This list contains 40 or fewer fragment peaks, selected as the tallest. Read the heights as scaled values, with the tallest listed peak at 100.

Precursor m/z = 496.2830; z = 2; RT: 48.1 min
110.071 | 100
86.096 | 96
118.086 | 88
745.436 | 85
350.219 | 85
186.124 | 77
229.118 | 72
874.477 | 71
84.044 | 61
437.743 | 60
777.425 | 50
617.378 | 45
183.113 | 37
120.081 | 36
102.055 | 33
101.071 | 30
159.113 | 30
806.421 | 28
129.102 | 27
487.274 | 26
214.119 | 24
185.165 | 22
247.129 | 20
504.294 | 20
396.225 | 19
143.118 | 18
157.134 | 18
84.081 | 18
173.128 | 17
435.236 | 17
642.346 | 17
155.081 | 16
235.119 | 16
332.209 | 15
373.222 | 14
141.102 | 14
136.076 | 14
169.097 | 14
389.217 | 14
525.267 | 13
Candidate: VIHPGLQEV 99%
Modifications: none
Formula: C45H74N12O13
Precursor error: +1.6 ppm
Backbone bonds with an ion: 5 of 8
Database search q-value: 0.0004
Protein match: MAX gene-associated protein (MGA, Q8IWI9)
Protein positions: 722-730
Observed mass: 990.551 Da
Residues whose order the peaks leave open: V1-H3, P4-G5
What each peak is:
84.04  immonium E-H2O
86.10  immonium L/I
101.07  immonium Q
102.06  immonium E
110.07  immonium H
118.09  y1
155.08  internal PG
185.17  a2
229.12  y2-H2O
235.12  internal HP
247.13  y2
332.21  b3-H2O
350.22  b3
373.22  b7++
396.23  internal PGLQ
437.74  b8++
487.27  p-H2O++
504.29  b5
525.27  internal PGLQE
617.38  b6
642.35  y6
745.44  b7
874.48  b8

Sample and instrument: Sample origin: Homo sapiens. Sample preparation did not include digestion with a protease. Tandem mass spectra were obtained on Orbitrap Fusion by means of HCD fragmentation.